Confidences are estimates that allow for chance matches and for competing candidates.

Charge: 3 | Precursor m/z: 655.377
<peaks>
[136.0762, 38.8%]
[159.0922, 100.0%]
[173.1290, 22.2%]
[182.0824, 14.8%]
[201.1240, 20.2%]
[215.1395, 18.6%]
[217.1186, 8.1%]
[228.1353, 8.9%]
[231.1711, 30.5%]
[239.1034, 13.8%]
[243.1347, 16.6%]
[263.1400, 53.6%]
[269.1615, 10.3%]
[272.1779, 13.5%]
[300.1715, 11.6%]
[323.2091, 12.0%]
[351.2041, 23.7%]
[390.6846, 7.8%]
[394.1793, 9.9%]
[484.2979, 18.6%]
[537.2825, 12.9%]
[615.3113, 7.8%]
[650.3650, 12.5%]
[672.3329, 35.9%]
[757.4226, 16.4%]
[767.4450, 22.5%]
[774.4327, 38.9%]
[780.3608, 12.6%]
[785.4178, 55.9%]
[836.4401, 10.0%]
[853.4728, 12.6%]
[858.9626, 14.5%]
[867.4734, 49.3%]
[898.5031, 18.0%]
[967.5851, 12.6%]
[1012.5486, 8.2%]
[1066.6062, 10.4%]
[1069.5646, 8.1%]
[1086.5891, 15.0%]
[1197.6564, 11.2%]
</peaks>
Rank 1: RVETEGILNGKPPGVWLV - 99%
Elemental formula: C90H146N24O25
Calculated monoisotopic mass: 1963.0891 Da
Share of listed intensity explained: 62%
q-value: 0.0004
Specificity: one end was not made by the enzyme
Assigned peaks: 159.0922 (Imm-W); 228.1353 (int(LN)); 231.1711 (y2); 272.1779 (int(WL-CO)); 300.1715 (int(WL)); 323.2091 (int(KPP)); 351.2041 (int(PPGV)); 537.2825 (int(PPGVW)); 615.3113 (b5); 650.3650 (int(PPGVWL)); 672.3329 (b6); 757.4226 (a7); 767.4450 (y7); 774.4327 (b15²⁺); 785.4178 (b7); 858.9626 (b16-NH3²⁺); 867.4734 (b16²⁺); 898.5031 (b8); 1012.5486 (b9); 1066.6062 (y10); 1069.5646 (b10); 1197.6564 (b11)

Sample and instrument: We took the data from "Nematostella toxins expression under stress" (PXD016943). The sample comes from Nematostella vectensis. Conditions of this sample: material: whole polyps (3 females pooled); strain: North Carolina population; treatment: control (20 °C, normal conditions). Peptides were generated by digestion with trypsin. Note that the data were acquired on Q Exactive with HCD fragmentation.